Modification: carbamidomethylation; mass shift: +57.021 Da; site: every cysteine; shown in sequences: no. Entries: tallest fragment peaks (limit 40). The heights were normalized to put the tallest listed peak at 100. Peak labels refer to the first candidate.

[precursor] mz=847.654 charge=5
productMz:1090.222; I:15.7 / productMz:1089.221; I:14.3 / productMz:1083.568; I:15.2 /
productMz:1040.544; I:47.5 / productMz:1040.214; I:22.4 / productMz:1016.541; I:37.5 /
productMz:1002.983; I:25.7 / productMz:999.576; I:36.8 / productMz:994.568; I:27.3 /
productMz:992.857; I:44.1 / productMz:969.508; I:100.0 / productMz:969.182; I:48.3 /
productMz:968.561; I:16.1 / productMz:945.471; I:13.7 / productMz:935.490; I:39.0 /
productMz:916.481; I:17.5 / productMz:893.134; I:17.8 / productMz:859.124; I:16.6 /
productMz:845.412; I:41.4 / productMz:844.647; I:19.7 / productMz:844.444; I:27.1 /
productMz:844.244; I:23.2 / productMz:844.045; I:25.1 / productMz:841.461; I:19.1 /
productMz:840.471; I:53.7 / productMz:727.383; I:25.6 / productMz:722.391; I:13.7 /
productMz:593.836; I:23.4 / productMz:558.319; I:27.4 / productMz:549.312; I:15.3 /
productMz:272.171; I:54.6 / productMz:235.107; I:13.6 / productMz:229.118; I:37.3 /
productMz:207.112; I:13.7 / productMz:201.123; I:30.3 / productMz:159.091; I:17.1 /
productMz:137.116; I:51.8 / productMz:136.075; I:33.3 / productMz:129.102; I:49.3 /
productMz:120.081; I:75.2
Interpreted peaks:
  120.081 imm(F)
  272.171 y2
  549.312 b10-H2O 2+
  558.319 b10 2+
  593.836 b11 2+
  727.383 b7
  840.471 b8
  844.045 precursor-NH3 5+
  844.244 precursor-NH3 5+ iso1
  844.444 precursor-NH3 5+ iso2
  844.647 precursor-NH3 5+ iso3
  859.124 y23 3+
  916.481 y25 3+
  935.490 y26 3+
  968.561 b9
  969.182 y27 3+
  969.508 y27 3+ iso1
  992.857 y28 3+
  1016.541 y29 3+
  1040.214 y30 3+
  1040.544 y30 3+ iso1
  1089.221 y31 3+
Candidates:
#1 NTGQRAVLKFAAATGATPIAGRFTPGTFTNQIQAAFREPR with an M+1 precursor, high
Modified residues: none | Formula: C188H298N58O54 | Monoisotopic mass: 4232.2355 Da | Cleavages seen: 11 of 39 | Precursor neutral mass: 4233.234 Da (M+1 peak)

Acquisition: The specimen is from Homo sapiens. Sample details: material: cell lysate; method: SILAC, Q Exactive; silac pair: MCF-10A vs MCF-7. The protease here was trypsin. The peptide ions were fragmented by HCD.